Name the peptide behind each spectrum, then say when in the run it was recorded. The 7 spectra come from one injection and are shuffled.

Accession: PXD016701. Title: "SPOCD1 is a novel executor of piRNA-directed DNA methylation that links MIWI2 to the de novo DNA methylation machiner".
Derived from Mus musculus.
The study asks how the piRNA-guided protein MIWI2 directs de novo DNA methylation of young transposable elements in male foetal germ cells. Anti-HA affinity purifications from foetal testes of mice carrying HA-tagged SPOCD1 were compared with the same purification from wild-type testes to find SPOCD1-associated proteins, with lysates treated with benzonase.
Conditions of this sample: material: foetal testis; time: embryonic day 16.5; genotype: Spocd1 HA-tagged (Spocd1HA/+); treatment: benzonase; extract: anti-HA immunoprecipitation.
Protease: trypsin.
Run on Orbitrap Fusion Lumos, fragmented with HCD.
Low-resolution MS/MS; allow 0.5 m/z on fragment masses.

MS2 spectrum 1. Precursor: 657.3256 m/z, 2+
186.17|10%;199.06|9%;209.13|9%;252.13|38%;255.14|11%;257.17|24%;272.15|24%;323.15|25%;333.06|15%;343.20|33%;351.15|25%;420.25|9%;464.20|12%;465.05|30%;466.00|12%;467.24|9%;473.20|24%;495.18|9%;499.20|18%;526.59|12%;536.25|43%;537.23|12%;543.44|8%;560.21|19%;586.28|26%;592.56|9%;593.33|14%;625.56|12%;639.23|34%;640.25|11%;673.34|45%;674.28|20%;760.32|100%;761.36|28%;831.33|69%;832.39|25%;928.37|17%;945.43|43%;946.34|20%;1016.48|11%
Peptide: EPAANASSSGVAPR
Certainty: 0.99
Close rivals: -
Fragment ions: 272.15 -> y_2 | 343.20 -> y_3 | 499.20 -> y_5 | 586.28 -> y_6 | 673.34 -> y_7 | 760.32 -> y_8 | 831.33 -> y_9 | 945.43 -> y_10 | 473.20 -> y_10++ | 1016.48 -> y_11 | 255.14 -> y_2-NH3 | 928.37 -> y_10-NH3 | 209.13 -> b_2-H2O | 351.15 -> b_4-H2O | 536.25 -> b_6-H2O | 199.06 -> a_2 | 674.28 -> y_7 iso1 | 761.36 -> y_8 iso1 | 832.39 -> y_9 iso1 | 946.34 -> y_10 iso1
Retention time: 43.5 min

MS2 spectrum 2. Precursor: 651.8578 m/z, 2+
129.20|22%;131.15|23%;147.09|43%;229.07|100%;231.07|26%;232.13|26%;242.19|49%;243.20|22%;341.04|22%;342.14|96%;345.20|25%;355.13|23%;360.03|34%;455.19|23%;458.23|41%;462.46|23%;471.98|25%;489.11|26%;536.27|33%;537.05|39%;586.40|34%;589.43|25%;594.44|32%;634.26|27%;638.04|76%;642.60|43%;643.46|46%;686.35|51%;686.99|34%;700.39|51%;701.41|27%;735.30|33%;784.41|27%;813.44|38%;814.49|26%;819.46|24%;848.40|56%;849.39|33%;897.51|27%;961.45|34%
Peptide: NNLLIEM(+15.99)LQAK
Certainty: 0.99
Close rivals: -
Fragment ions: 147.09 -> y_1 | 735.30 -> y_6 | 848.40 -> y_7 | 961.45 -> y_8 | 229.07 -> b_2 | 342.14 -> b_3 | 455.19 -> b_4 | 642.60 -> precursor-H2O++ | 849.39 -> y_7 iso1
Retention time: 91.0 min

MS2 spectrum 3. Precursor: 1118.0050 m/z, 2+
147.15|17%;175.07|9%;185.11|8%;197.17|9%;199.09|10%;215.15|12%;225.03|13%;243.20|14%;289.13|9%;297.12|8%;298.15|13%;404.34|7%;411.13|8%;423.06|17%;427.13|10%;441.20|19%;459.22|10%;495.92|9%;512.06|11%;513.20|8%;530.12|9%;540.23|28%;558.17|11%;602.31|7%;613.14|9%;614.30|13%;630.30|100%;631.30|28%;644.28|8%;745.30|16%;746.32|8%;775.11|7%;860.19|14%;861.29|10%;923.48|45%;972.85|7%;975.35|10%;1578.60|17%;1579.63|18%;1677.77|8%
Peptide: ELESVVGC(+57.02)WTVDDDPLMNR
Certainty: 0.99
Close rivals: -
Fragment ions: 175.07 -> y_1 | 289.13 -> y_2 | 630.30 -> y_5 | 745.30 -> y_6 | 860.19 -> y_7 | 975.35 -> y_8 | 1578.60 -> y_13 | 1677.77 -> y_14 | 243.20 -> b_2 | 459.22 -> b_4 | 558.17 -> b_5 | 923.48 -> y_16-H2O++ | 225.03 -> b_2-H2O | 441.20 -> b_4-H2O | 540.23 -> b_5-H2O | 215.15 -> a_2 | 530.12 -> a_5 | 631.30 -> y_5 iso1 | 746.32 -> y_6 iso1 | 1579.63 -> y_13 iso1
Retention time: 118.8 min

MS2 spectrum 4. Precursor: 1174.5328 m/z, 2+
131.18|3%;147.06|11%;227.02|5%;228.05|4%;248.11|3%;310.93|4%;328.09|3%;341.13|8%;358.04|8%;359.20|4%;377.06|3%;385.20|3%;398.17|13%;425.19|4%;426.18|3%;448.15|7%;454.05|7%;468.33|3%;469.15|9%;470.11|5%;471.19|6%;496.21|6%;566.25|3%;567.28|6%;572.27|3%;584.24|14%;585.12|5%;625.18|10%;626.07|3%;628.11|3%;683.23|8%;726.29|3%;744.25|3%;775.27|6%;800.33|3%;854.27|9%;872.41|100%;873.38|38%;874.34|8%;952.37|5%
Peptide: (+42.01)-ALNGADVDDFTWEPPTEAETK
Certainty: 0.99
Close rivals: -
Fragment ions: 147.06 -> y_1 | 248.11 -> y_2 | 377.06 -> y_3 | 448.15 -> y_4 | 775.27 -> y_7 | 872.41 -> y_8 | 227.02 -> b_2 | 341.13 -> b_3 | 398.17 -> b_4 | 469.15 -> b_5 | 584.24 -> b_6 | 683.23 -> b_7 | 854.27 -> y_8-H2O | 566.25 -> b_6-H2O | 567.28 -> b_6-NH3 | 585.12 -> b_6 iso1 | 873.38 -> y_8 iso1
Retention time: 127.3 min

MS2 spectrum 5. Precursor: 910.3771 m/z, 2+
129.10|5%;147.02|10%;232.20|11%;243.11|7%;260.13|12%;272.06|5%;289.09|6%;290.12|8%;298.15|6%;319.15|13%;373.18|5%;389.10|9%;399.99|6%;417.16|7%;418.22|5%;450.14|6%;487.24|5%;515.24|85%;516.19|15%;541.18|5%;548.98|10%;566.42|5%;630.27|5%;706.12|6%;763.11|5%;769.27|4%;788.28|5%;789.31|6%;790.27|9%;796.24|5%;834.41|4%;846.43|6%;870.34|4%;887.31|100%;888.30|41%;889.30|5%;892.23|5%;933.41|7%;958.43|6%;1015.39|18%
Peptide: VC(+57.02)EC(+57.02)QQGAPC(+57.02)DPVSGR
Certainty: 0.99
Close rivals: -
Fragment ions: 319.15 -> y_3 | 418.22 -> y_4 | 515.24 -> y_5 | 630.27 -> y_6 | 790.27 -> y_7 | 887.31 -> y_8 | 958.43 -> y_9 | 1015.39 -> y_10 | 260.13 -> b_2 | 389.10 -> b_3 | 548.98 -> b_4 | 933.41 -> b_8 | 870.34 -> y_8-NH3 | 788.28 -> b_6-NH3 | 834.41 -> a_7 | 232.20 -> y_2 or a_2 | 516.19 -> y_5 iso1 | 888.30 -> y_8 iso1
Retention time: 54.7 min

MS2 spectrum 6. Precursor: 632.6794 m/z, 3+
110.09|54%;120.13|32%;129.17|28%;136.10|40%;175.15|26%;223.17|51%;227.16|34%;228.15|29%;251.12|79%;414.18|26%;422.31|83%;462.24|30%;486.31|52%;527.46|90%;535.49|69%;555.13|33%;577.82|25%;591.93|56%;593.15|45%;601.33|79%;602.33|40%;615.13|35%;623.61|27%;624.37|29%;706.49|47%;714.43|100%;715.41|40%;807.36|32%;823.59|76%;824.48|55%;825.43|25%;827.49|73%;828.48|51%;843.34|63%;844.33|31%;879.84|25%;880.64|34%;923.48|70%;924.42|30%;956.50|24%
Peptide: HLYAKDDPELIDVLVR
Certainty: 0.99
Close rivals: -
Fragment ions: 175.15 -> y_1 | 486.31 -> y_4 | 601.33 -> y_5 | 714.43 -> y_6 | 827.49 -> y_7 | 956.50 -> y_8 | 527.46 -> y_9++ | 706.49 -> y_12++ | 823.59 -> y_14++ | 879.84 -> y_15++ | 251.12 -> b_2 | 414.18 -> b_3 | 843.34 -> b_7 | 422.31 -> b_7++ | 535.49 -> b_9++ | 591.93 -> b_10++ | 223.17 -> a_2 | 110.09 -> imm. H | 136.10 -> imm. Y | 602.33 -> y_5 iso1 | 715.41 -> y_6 iso1 | 844.33 -> b_7 iso1
Retention time: 93.5 min

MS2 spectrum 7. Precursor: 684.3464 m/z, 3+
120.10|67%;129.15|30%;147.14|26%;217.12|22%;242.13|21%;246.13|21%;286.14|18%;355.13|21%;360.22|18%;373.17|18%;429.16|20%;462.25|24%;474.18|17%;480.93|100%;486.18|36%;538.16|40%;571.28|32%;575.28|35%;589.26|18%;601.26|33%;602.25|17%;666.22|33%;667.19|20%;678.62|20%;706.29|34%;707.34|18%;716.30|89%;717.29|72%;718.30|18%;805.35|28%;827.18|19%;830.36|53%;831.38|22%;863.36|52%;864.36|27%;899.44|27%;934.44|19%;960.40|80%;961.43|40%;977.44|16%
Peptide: IKSC(+57.02)EVLFNPFDDITPR
Certainty: 0.99
Close rivals: -
Fragment ions: 373.17 -> y_3 | 486.18 -> y_4 | 601.26 -> y_5 | 716.30 -> y_6 | 863.36 -> y_7 | 960.40 -> y_8 | 480.93 -> y_8++ | 538.16 -> y_9++ | 242.13 -> b_2 | 830.36 -> b_7 | 977.44 -> b_8 | 355.13 -> y_3-H2O | 678.62 -> precursor-H2O+++ | 120.10 -> imm. F | 602.25 -> y_5 iso1 | 831.38 -> b_7 iso1 | 864.36 -> y_7 iso1 | 961.43 -> y_8 iso1
Retention time: 108.5 min